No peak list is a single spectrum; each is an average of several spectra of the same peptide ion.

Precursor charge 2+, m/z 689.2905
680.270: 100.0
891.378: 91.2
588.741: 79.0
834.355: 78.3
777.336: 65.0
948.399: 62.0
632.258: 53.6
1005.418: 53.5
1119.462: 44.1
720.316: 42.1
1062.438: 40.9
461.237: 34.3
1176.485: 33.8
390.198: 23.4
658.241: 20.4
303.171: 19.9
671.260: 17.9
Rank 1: NSGGGGGGGGGSDASGAR
Reliability: 0.99
Modified residues: none
Stretches of unproven order: G11-D13, G16-R18
Fragment assignments:
303.171	y3
390.198	y4
461.237	y5
588.741	y16^2
632.258	y17^2
658.241	b10
680.270	parent-18^2
720.316	y8
777.336	y9
834.355	y10
891.378	y11
948.399	y12
1005.418	y13
1062.438	y14
1119.462	y15
1176.485	y16

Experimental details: The sample under study is from Zea mays. MS/MS fragmentation: CID.